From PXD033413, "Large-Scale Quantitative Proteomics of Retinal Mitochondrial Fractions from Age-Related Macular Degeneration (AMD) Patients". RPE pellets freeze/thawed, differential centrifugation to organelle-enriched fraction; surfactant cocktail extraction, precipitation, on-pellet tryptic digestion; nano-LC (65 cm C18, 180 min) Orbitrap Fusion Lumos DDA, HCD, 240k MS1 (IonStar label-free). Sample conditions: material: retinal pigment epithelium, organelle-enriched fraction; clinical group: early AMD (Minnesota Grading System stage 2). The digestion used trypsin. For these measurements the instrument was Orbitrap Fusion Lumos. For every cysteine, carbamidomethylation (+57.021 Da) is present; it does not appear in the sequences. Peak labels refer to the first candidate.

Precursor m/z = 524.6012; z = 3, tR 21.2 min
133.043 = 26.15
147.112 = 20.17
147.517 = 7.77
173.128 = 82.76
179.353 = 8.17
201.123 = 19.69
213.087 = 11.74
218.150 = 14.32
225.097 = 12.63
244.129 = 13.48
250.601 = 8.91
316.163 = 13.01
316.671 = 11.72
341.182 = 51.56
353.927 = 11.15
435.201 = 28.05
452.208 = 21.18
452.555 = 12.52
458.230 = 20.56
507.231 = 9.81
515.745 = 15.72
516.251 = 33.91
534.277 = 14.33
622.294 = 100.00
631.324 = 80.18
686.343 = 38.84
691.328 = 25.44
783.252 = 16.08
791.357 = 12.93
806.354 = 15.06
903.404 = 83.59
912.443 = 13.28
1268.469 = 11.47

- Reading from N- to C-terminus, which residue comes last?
  The residue is lysine (K).

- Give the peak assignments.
  * 147.112 = y1 +K
* 218.150 = y2 +A
* 691.328 = y6
* 806.354 = y7 +D
* 903.404 = y8 +P
* 452.208 = y8++
* 516.251 = y9++ +K
* 622.294 = y11++ +PD
* 686.343 = y12++ +K
* 201.123 = b2 +SL
* 458.230 = y4-NH3
* 173.128 = a2
* 213.087 = PD internal
* 244.129 = DK internal
* 341.182 = KPD internal

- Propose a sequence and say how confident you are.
  SLKPDKPDSEEQAK
How sure: 99%
Other possibilities: none

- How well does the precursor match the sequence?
  The deviation from the calculated m/z of 524.6019 is -1.3 ppm.

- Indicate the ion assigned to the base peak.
  mz=622.294; ion=y11++; description=the last 11 residues (PDKPDSEEQAK), charge 2+